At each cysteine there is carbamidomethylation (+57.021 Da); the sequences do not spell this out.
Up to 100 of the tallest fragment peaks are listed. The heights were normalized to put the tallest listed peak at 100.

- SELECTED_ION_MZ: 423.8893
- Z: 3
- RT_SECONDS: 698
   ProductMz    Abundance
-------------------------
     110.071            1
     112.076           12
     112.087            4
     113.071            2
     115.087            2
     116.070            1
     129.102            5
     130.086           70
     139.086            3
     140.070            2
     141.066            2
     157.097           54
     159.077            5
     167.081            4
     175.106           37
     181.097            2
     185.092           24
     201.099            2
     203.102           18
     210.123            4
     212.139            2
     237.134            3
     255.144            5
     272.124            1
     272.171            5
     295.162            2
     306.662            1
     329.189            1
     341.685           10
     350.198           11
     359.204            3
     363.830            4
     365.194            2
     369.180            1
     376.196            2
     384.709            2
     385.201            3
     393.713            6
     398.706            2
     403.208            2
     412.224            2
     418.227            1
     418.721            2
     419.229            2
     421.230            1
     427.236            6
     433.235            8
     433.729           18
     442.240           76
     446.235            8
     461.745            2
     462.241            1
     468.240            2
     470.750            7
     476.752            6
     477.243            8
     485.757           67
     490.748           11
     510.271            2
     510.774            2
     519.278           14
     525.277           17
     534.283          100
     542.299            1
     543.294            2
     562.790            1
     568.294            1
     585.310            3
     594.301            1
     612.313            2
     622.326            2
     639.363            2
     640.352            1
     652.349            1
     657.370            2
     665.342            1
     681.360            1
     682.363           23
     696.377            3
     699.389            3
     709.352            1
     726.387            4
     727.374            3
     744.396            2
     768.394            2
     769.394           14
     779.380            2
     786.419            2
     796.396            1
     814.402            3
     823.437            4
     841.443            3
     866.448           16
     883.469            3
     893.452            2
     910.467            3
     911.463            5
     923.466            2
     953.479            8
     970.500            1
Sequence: TTPSPSPRSSPR [confident]
Calculated monoisotopic mass: 1268.6473 Da
Bond coverage: 8 of 11
Neutral mass: 1268.646 Da
Assignments: y(10)++ at 534.28 | y(8)++ at 442.24 | y(9)++ at 485.76 | a(2)+ at 175.11 | b(2)-H2O+ at 185.09 | y(6)-NH3+ at 682.36 | b(2)+ at 203.10 | y(8)-NH3++ at 433.73 | y(10)-H2O++ at 525.28 | y(8)-NH3+ at 866.45 | y(7)-NH3+ at 769.39 | b(10)-H2O++ at 490.75 | y(6)++ at 350.20 | y(6)-NH3++ at 341.69 | y(8)-H2O++ at 433.24 | y(9)-NH3+ at 953.48 | y(9)-NH3++ at 477.24 | y(4)+ at 446.24 | y(7)++ at 393.71 | y(9)-H2O++ at 476.75 | y(2)+ at 272.17 | y(2)-NH3+ at 255.14 | b(9)+ at 911.46 | imm. R-NH3 at 112.09 | y(7)-NH3++ at 385.20 | y(8)+ at 883.47 | y(3)+ at 359.20 | y(5)-NH3+ at 585.31 | y(6)+ at 699.39 | y(7)-H2O++ at 384.71 | int(PSPSPR) at 622.33 | y(7)+ at 786.42 | int(PSPRSS) at 612.31 | b(9)-H2O+ at 893.45 | b(4)-H2O+ at 369.18 | y(9)+ at 970.50 | int(SPS) at 272.12

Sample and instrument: Sample conditions: run type: standard. The technique used to fragment the peptides was HCD. Material: synthetic peptides.